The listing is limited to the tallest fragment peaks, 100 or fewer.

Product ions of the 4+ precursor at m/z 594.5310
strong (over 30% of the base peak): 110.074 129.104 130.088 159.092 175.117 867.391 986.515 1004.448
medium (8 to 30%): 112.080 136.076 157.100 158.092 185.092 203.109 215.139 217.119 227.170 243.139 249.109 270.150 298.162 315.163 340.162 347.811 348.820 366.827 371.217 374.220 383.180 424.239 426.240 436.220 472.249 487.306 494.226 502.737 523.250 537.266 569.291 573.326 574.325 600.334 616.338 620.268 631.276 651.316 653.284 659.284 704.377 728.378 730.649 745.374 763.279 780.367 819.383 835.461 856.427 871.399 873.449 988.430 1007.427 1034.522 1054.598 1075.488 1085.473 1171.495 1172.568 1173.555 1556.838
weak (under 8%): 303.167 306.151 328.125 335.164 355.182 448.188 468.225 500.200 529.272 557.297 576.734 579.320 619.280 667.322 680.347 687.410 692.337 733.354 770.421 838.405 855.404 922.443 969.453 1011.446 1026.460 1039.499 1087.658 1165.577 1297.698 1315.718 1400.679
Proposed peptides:
- TTWKELTDNNPAHSENYAQR | 90%
Elemental formula: C101H151N31O36; Monoisotopic mass: 2374.0938 Da; Precursor error: +0.5 ppm; Matched intensity: 31%; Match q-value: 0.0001; Protein's organism: Corynebacterium glutamicum; Measured neutral mass: 2374.095 Da
Matched peaks:
  867.391 y7
  175.117 y1
  110.074 H immonium
  1004.448 y8
  159.092 W immonium
  780.367 y6
  136.076 Y immonium
  185.092 b2-18
  374.220 y3
  1075.488 y9
  158.092 y1-17
  651.316 y5
  494.226 y8-17(2+)
  502.737 y8(2+)

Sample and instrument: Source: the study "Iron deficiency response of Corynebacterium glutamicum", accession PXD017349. The sample analysed here came from Corynebacterium glutamicum ATCC 13032. Sample details: strain: ATCC 13032; genotype: wild type; material: cells; medium: glucose minimal medium; time: late exponential phase; treatment: regular iron; dose: 36 µM iron. Digestion was done with trypsin. The instrument in this experiment was TripleTOF 6600.